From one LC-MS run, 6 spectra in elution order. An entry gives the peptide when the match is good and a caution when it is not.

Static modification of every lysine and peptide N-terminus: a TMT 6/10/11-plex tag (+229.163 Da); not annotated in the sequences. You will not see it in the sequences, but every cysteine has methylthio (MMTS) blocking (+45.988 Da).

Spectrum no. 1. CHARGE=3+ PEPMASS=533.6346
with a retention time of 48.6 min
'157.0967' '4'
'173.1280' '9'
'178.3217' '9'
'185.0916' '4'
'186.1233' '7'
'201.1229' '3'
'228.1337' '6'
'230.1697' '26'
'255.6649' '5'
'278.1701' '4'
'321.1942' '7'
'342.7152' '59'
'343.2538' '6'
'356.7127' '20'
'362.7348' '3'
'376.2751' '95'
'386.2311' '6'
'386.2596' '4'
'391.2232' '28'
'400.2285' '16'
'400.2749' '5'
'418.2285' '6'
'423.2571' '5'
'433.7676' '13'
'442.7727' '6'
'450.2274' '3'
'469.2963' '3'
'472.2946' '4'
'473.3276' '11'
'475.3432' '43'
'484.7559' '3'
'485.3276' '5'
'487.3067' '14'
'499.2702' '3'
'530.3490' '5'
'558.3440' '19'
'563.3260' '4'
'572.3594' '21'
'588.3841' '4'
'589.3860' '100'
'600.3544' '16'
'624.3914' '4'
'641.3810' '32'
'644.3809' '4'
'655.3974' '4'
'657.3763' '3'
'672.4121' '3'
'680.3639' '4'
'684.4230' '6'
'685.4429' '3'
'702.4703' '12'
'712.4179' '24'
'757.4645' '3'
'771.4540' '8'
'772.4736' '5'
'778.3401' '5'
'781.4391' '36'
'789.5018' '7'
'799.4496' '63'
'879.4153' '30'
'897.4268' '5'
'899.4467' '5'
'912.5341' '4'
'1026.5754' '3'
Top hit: LGSAT[Phospho]ASINVK (99%)
Species: Mus musculus; Observed mass: 1597.882 Da
Labelled peaks:
'157.0967' '4' "unassigned"
'173.1280' '9' "SI-CO internal"
'178.3217' '9' "unassigned"
'185.0916' '4' "unassigned"
'186.1233' '7' "unassigned"
'201.1229' '3' "SI internal"
'228.1337' '6' "IN internal"
'230.1697' '26' "tag ion"
'255.6649' '5' "unassigned"
'278.1701' '4' "unassigned"
'321.1942' '7' "unassigned"
'342.7152' '59' "unassigned"
'343.2538' '6' "b1"
'356.7127' '20' "unassigned"
'362.7348' '3' "unassigned"
'376.2751' '95' "y1"
'386.2311' '6' "unassigned"
'386.2596' '4' "unassigned"
'391.2232' '28' "unassigned"
'400.2285' '16' "unassigned"
'400.2749' '5' "b2"
'418.2285' '6' "unassigned"
'423.2571' '5' "unassigned"
'433.7676' '13' "unassigned"
'442.7727' '6' "unassigned"
'450.2274' '3' "unassigned"
'469.2963' '3' "b3-H2O"
'472.2946' '4' "y7-H3PO4++"
'473.3276' '11' "unassigned"
'475.3432' '43' "y2"
'484.7559' '3' "unassigned"
'485.3276' '5' "unassigned"
'487.3067' '14' "b3"
'499.2702' '3' "unassigned"
'530.3490' '5' "a4"
'558.3440' '19' "b4"
'563.3260' '4' "unassigned"
'572.3594' '21' "y3-NH3"
'588.3841' '4' "unassigned"
'589.3860' '100' "y3"
'600.3544' '16' "unassigned"
'624.3914' '4' "unassigned"
'641.3810' '32' "b5-H3PO4"
'644.3809' '4' "unassigned"
'655.3974' '4' "unassigned"
'657.3763' '3' "unassigned"
'672.4121' '3' "unassigned"
'680.3639' '4' "unassigned"
'684.4230' '6' "unassigned"
'685.4429' '3' "y4-NH3"
'702.4703' '12' "y4"
'712.4179' '24' "b6-H3PO4"
'757.4645' '3' "unassigned"
'771.4540' '8' "unassigned"
'772.4736' '5' "y5-NH3"
'778.3401' '5' "unassigned"
'781.4391' '36' "unassigned"
'789.5018' '7' "y5"
'799.4496' '63' "b7-H3PO4"
'879.4153' '30' "b7-H2O"
'897.4268' '5' "b7"
'899.4467' '5' "unassigned"
'912.5341' '4' "b8-H3PO4"
'1026.5754' '3' "b9-H3PO4"

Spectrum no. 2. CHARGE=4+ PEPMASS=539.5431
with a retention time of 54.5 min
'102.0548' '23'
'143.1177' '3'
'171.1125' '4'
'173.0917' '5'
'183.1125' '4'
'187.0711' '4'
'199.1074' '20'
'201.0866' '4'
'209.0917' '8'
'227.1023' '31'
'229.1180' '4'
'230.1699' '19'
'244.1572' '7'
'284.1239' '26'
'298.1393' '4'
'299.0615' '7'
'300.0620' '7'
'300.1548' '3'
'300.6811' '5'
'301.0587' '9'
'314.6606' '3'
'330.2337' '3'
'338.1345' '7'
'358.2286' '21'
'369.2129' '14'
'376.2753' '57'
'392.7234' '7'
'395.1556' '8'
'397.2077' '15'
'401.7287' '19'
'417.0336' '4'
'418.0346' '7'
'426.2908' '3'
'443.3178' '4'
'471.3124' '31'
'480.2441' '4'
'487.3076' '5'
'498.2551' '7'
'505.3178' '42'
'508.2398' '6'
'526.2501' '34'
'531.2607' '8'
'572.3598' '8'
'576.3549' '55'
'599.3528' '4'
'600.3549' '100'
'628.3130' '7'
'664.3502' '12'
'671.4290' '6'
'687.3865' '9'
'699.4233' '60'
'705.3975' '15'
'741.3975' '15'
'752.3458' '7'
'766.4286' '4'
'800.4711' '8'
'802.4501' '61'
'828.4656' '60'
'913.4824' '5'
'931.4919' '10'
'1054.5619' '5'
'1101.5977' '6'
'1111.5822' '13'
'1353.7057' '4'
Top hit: QLEVEPEGLEPEAEK (99%)
Species: Mus musculus; Observed mass: 2154.143 Da
Labelled peaks:
'102.0548' '23' "imm(E)"
'143.1177' '3' "GL-CO internal"
'171.1125' '4' "GL internal"
'173.0917' '5' "EA-CO internal"
'183.1125' '4' "unassigned"
'187.0711' '4' "EG internal"
'199.1074' '20' "EP-CO internal"
'201.0866' '4' "EA internal"
'209.0917' '8' "EP-H2O internal"
'227.1023' '31' "EP internal"
'229.1180' '4' "EV internal"
'230.1699' '19' "tag ion"
'244.1572' '7' "y2-H2O++"
'284.1239' '26' "PEG internal"
'298.1393' '4' "PEA internal"
'299.0615' '7' "unassigned"
'300.0620' '7' "unassigned"
'300.1548' '3' "EGL internal"
'300.6811' '5' "unassigned"
'301.0587' '9' "unassigned"
'314.6606' '3' "unassigned"
'330.2337' '3' "a1"
'338.1345' '7' "unassigned"
'358.2286' '21' "b1"
'369.2129' '14' "unassigned"
'376.2753' '57' "y1"
'392.7234' '7' "y5-H2O++"
'395.1556' '8' "unassigned"
'397.2077' '15' "PEGL internal"
'401.7287' '19' "y5++"
'417.0336' '4' "unassigned"
'418.0346' '7' "unassigned"
'426.2908' '3' "unassigned"
'443.3178' '4' "a2"
'471.3124' '31' "b2"
'480.2441' '4' "unassigned"
'487.3076' '5' "y2-H2O"
'498.2551' '7' "unassigned"
'505.3178' '42' "y2"
'508.2398' '6' "unassigned"
'526.2501' '34' "PEGLE internal"
'531.2607' '8' "unassigned"
'572.3598' '8' "a3"
'576.3549' '55' "y3"
'599.3528' '4' "unassigned"
'600.3549' '100' "b3"
'628.3130' '7' "unassigned"
'664.3502' '12' "y10++"
'671.4290' '6' "a4"
'687.3865' '9' "y4-H2O"
'699.4233' '60' "b4"
'705.3975' '15' "y4"
'741.3975' '15' "unassigned"
'752.3458' '7' "unassigned"
'766.4286' '4' "unassigned"
'800.4711' '8' "a5"
'802.4501' '61' "y5"
'828.4656' '60' "b5"
'913.4824' '5' "y6-H2O"
'931.4919' '10' "y6"
'1054.5619' '5' "b7"
'1101.5977' '6' "y8"
'1111.5822' '13' "b8"
'1353.7057' '4' "b10"

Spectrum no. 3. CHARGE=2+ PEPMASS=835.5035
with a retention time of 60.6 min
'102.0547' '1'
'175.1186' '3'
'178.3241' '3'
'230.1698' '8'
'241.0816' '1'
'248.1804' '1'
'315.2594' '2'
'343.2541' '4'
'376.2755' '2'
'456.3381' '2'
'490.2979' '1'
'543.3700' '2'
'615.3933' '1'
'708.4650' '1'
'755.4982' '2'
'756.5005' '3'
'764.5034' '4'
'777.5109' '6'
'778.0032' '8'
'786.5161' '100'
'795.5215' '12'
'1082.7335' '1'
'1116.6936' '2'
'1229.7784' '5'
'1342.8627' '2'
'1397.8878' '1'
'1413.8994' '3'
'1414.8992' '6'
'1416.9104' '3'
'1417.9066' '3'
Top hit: ILSIKS[Phospho]TTLR (95%)
Species: Mus musculus; Observed mass: 1668.992 Da
Labelled peaks:
'102.0547' '1' "unassigned"
'175.1186' '3' "y1"
'178.3241' '3' "unassigned"
'230.1698' '8' "tag ion"
'241.0816' '1' "unassigned"
'248.1804' '1' "unassigned"
'315.2594' '2' "a1"
'343.2541' '4' "b1"
'376.2755' '2' "unassigned"
'456.3381' '2' "b2"
'490.2979' '1' "y4"
'543.3700' '2' "b3"
'615.3933' '1' "y9-H3PO4++"
'708.4650' '1' "unassigned"
'755.4982' '2' "unassigned"
'756.5005' '3' "unassigned"
'764.5034' '4' "unassigned"
'777.5109' '6' "unassigned"
'778.0032' '8' "unassigned"
'786.5161' '100' "p-H3PO4++"
'795.5215' '12' "unassigned"
'1082.7335' '1' "b6-H3PO4"
'1116.6936' '2' "y8-H3PO4"
'1229.7784' '5' "y9-H3PO4"
'1342.8627' '2' "unassigned"
'1397.8878' '1' "unassigned"
'1413.8994' '3' "unassigned"
'1414.8992' '6' "unassigned"
'1416.9104' '3' "unassigned"
'1417.9066' '3' "unassigned"

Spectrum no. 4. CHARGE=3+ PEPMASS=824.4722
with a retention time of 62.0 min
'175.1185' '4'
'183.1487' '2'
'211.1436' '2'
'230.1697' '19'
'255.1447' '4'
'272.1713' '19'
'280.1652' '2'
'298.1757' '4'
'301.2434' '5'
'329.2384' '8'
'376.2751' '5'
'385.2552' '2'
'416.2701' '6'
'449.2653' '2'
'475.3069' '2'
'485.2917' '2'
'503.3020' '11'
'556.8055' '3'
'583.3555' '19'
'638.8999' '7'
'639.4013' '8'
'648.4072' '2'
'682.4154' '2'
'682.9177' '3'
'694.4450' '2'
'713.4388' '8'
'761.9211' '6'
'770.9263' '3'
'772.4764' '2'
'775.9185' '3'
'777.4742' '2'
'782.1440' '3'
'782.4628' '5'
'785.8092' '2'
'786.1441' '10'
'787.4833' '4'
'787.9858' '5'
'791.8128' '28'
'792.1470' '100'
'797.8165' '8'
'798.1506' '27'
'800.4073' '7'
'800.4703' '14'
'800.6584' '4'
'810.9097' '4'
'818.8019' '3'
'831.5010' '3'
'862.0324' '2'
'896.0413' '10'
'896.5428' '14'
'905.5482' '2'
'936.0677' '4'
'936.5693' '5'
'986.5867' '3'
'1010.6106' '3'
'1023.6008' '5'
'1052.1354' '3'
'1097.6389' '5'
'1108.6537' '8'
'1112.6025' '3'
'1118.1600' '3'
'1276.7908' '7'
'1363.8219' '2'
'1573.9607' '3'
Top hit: VSSPLSPLSPGIKS[Phospho]PTIPR (99%)
Species: Mus musculus; Observed mass: 2470.395 Da
Labelled peaks:
'175.1185' '4' "y1"
'183.1487' '2' "unassigned"
'211.1436' '2' "unassigned"
'230.1697' '19' "tag ion"
'255.1447' '4' "y2-NH3"
'272.1713' '19' "y2"
'280.1652' '2' "SPL-H2O internal"
'298.1757' '4' "SPL internal"
'301.2434' '5' "a1"
'329.2384' '8' "b1"
'376.2751' '5' "unassigned"
'385.2552' '2' "y3"
'416.2701' '6' "b2"
'449.2653' '2' "unassigned"
'475.3069' '2' "a3"
'485.2917' '2' "b3-H2O"
'503.3020' '11' "b3"
'556.8055' '3' "unassigned"
'583.3555' '19' "y5"
'638.8999' '7' "y10-H3PO4++"
'639.4013' '8' "y10-H3PO4++ iso1"
'648.4072' '2' "unassigned"
'682.4154' '2' "y11-H3PO4++"
'682.9177' '3' "y11-H3PO4++ iso1"
'694.4450' '2' "unassigned"
'713.4388' '8' "b5"
'761.9211' '6' "unassigned"
'770.9263' '3' "unassigned"
'772.4764' '2' "a6"
'775.9185' '3' "unassigned"
'777.4742' '2' "unassigned"
'782.1440' '3' "unassigned"
'782.4628' '5' "b6-H2O"
'785.8092' '2' "unassigned"
'786.1441' '10' "unassigned"
'787.4833' '4' "y13-H3PO4++"
'787.9858' '5' "y13-H3PO4++ iso1"
'791.8128' '28' "p-H3PO4+++"
'792.1470' '100' "unassigned"
'797.8165' '8' "unassigned"
'798.1506' '27' "unassigned"
'800.4073' '7' "unassigned"
'800.4703' '14' "b6"
'800.6584' '4' "unassigned"
'810.9097' '4' "unassigned"
'818.8019' '3' "p-NH3+++"
'831.5010' '3' "unassigned"
'862.0324' '2' "unassigned"
'896.0413' '10' "b14-H3PO4++"
'896.5428' '14' "b14-H3PO4++ iso1"
'905.5482' '2' "unassigned"
'936.0677' '4' "y16-H3PO4++"
'936.5693' '5' "y16-H3PO4++ iso1"
'986.5867' '3' "unassigned"
'1010.6106' '3' "b8"
'1023.6008' '5' "unassigned"
'1052.1354' '3' "unassigned"
'1097.6389' '5' "b9"
'1108.6537' '8' "unassigned"
'1112.6025' '3' "unassigned"
'1118.1600' '3' "unassigned"
'1276.7908' '7' "y10-H3PO4"
'1363.8219' '2' "y11-H3PO4"
'1573.9607' '3' "y13-H3PO4"

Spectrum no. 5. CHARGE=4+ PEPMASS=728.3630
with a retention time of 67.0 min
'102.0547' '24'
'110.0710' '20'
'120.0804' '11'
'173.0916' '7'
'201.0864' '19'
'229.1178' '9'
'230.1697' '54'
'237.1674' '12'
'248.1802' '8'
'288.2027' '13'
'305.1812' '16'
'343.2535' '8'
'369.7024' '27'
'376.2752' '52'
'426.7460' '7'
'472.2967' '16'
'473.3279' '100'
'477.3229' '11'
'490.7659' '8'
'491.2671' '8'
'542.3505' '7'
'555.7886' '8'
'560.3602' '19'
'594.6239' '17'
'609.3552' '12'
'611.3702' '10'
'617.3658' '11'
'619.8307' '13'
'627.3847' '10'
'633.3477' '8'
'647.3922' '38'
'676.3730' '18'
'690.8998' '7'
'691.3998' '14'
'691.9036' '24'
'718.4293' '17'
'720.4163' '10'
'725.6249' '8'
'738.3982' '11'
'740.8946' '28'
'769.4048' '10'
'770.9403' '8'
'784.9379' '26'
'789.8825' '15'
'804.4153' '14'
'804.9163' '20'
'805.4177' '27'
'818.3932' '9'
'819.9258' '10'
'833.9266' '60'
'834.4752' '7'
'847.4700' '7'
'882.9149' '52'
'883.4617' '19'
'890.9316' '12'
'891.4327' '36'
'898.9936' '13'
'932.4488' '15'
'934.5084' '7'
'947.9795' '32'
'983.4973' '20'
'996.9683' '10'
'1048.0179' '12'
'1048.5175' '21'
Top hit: S[Phospho]SKAS[Phospho]LGSLEGEVEAEASSPK (40%) or S[Phospho]S[Phospho]KASLGSLEGEVEAEASSPK (30%) or SS[Phospho]KAS[Phospho]LGSLEGEVEAEASSPK (15%) or SSKAS[Phospho]LGS[Phospho]LEGEVEAEASSPK (5%)
Species: Mus musculus; Observed mass: 2909.423 Da
Labelled peaks, assuming the first:
'102.0547' '24' "imm(E)"
'110.0710' '20' "unassigned"
'120.0804' '11' "unassigned"
'173.0916' '7' "EA-CO internal"
'201.0864' '19' "EA internal"
'229.1178' '9' "EV internal"
'230.1697' '54' "tag ion"
'237.1674' '12' "y2++"
'248.1802' '8' "unassigned"
'288.2027' '13' "unassigned"
'305.1812' '16' "unassigned"
'343.2535' '8' "unassigned"
'369.7024' '27' "unassigned"
'376.2752' '52' "y1"
'426.7460' '7' "unassigned"
'472.2967' '16' "unassigned"
'473.3279' '100' "y2"
'477.3229' '11' "unassigned"
'490.7659' '8' "unassigned"
'491.2671' '8' "b5-H3PO4++"
'542.3505' '7' "y3-H2O"
'555.7886' '8' "unassigned"
'560.3602' '19' "y3"
'594.6239' '17' "unassigned"
'609.3552' '12' "unassigned"
'611.3702' '10' "unassigned"
'617.3658' '11' "unassigned"
'619.8307' '13' "b8-H3PO4++"
'627.3847' '10' "unassigned"
'633.3477' '8' "unassigned"
'647.3922' '38' "y4"
'676.3730' '18' "b9-H3PO4++"
'690.8998' '7' "unassigned"
'691.3998' '14' "unassigned"
'691.9036' '24' "unassigned"
'718.4293' '17' "y5"
'720.4163' '10' "unassigned"
'725.6249' '8' "unassigned"
'738.3982' '11' "unassigned"
'740.8946' '28' "b10-H3PO4++"
'769.4048' '10' "b11-H3PO4++"
'770.9403' '8' "unassigned"
'784.9379' '26' "unassigned"
'789.8825' '15' "b10++"
'804.4153' '14' "unassigned"
'804.9163' '20' "unassigned"
'805.4177' '27' "unassigned"
'818.3932' '9' "b11++"
'819.9258' '10' "unassigned"
'833.9266' '60' "b12-H3PO4++"
'834.4752' '7' "unassigned"
'847.4700' '7' "y6"
'882.9149' '52' "b12++"
'883.4617' '19' "b13-H3PO4++"
'890.9316' '12' "unassigned"
'891.4327' '36' "unassigned"
'898.9936' '13' "unassigned"
'932.4488' '15' "b13++"
'934.5084' '7' "unassigned"
'947.9795' '32' "b14-H3PO4++"
'983.4973' '20' "b15-H3PO4++"
'996.9683' '10' "b14++"
'1048.0179' '12' "b16-H3PO4++"
'1048.5175' '21' "b16-H3PO4++ iso1"

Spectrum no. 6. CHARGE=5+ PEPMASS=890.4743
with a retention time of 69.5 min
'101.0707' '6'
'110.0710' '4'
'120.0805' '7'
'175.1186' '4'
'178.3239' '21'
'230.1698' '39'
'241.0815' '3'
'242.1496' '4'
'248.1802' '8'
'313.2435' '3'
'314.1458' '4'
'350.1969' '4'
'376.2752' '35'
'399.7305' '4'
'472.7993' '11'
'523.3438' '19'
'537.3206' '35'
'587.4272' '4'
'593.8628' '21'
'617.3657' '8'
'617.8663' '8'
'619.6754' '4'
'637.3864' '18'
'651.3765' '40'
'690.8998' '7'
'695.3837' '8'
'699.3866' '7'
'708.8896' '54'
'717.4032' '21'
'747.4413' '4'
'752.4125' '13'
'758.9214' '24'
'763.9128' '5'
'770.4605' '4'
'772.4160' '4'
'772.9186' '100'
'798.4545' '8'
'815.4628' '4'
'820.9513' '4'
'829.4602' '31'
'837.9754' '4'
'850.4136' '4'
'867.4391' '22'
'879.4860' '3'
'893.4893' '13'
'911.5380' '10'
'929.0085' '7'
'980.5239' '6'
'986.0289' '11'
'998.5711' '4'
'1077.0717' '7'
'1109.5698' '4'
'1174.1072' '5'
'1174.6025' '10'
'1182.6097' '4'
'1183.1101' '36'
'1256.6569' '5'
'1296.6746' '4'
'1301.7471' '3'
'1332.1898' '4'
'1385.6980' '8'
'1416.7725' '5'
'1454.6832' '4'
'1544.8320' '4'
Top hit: KAGTQELDDQIQANLPDEKVLSEEEIDDNFK (99%)
Species: Mus musculus; Observed mass: 4447.335 Da
Labelled peaks:
'101.0707' '6' "imm(Q)"
'110.0710' '4' "unassigned"
'120.0805' '7' "imm(F)"
'175.1186' '4' "unassigned"
'178.3239' '21' "unassigned"
'230.1698' '39' "tag ion"
'241.0815' '3' "unassigned"
'242.1496' '4' "QI internal"
'248.1802' '8' "unassigned"
'313.2435' '3' "unassigned"
'314.1458' '4' "QAN internal"
'350.1969' '4' "unassigned"
'376.2752' '35' "y1"
'399.7305' '4' "unassigned"
'472.7993' '11' "b5++"
'523.3438' '19' "y2"
'537.3206' '35' "b6++"
'587.4272' '4' "b1"
'593.8628' '21' "b7++"
'617.3657' '8' "unassigned"
'617.8663' '8' "unassigned"
'619.6754' '4' "unassigned"
'637.3864' '18' "y3"
'651.3765' '40' "b8++"
'690.8998' '7' "unassigned"
'695.3837' '8' "unassigned"
'699.3866' '7' "PDEK internal"
'708.8896' '54' "b9++"
'717.4032' '21' "unassigned"
'747.4413' '4' "unassigned"
'752.4125' '13' "y4"
'758.9214' '24' "unassigned"
'763.9128' '5' "b10-H2O++"
'770.4605' '4' "unassigned"
'772.4160' '4' "unassigned"
'772.9186' '100' "b10++"
'798.4545' '8' "PDEKV internal"
'815.4628' '4' "unassigned"
'820.9513' '4' "b11-NH3++"
'829.4602' '31' "b11++"
'837.9754' '4' "unassigned"
'850.4136' '4' "y5-NH3"
'867.4391' '22' "y5"
'879.4860' '3' "unassigned"
'893.4893' '13' "b12++"
'911.5380' '10' "PDEKVL internal"
'929.0085' '7' "b13++"
'980.5239' '6' "y6"
'986.0289' '11' "b14++"
'998.5711' '4' "unassigned"
'1077.0717' '7' "y14++"
'1109.5698' '4' "y7"
'1174.1072' '5' "y16-H2O++"
'1174.6025' '10' "y16-NH3++"
'1182.6097' '4' "unassigned"
'1183.1101' '36' "y16++"
'1256.6569' '5' "unassigned"
'1296.6746' '4' "y18++"
'1301.7471' '3' "b8"
'1332.1898' '4' "y19++"
'1385.6980' '8' "unassigned"
'1416.7725' '5' "b9"
'1454.6832' '4' "y10"
'1544.8320' '4' "b10"

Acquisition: The sample is from Mus musculus. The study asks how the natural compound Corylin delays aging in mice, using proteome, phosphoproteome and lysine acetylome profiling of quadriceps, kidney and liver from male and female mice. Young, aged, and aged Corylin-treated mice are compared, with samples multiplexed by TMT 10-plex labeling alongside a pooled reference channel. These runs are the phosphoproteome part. Digested with trypsin. Measurements were performed with Orbitrap Fusion Lumos as the instrument.